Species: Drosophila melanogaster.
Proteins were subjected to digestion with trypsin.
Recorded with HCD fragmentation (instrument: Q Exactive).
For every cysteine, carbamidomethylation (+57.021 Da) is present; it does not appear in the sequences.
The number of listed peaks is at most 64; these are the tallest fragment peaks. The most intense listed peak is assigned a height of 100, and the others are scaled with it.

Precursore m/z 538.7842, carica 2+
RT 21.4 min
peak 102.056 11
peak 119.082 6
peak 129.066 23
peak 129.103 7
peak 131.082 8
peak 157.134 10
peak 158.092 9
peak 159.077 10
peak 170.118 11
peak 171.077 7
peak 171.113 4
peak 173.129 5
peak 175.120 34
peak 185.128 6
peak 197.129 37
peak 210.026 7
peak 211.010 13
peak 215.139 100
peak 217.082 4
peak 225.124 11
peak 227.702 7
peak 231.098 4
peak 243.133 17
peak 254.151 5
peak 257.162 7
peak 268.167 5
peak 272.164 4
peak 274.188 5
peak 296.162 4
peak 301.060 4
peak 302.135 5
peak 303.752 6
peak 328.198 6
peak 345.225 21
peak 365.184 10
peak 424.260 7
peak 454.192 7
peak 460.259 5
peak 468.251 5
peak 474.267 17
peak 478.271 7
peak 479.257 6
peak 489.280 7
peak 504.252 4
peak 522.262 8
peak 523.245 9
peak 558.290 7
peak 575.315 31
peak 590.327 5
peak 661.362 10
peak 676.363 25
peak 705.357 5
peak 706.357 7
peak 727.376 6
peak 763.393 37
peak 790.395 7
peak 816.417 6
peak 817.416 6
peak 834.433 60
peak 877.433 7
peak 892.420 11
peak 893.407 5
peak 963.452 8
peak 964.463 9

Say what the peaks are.
y1 175.120 | y2 274.188 | y3 345.225 | y4 474.267 | y5 575.315 | y6 676.363 | y7 763.393 | y8 834.433 | b2 243.133 | y1-17 158.092 | y2-17 257.162 | y3-17 328.198 | y5-17 558.290 | y8-18 816.417 | b2-18 225.124 | b3-18 296.162 | a1 102.056 | a2 215.139 | internal AS-28 131.082 | internal IA-28 157.134 | internal AS 159.077 | internal AV 171.113 | internal IA 185.128 | internal TE 231.098 | internal TEA 302.135

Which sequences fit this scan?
{"EIASTTEAVR": "99%"}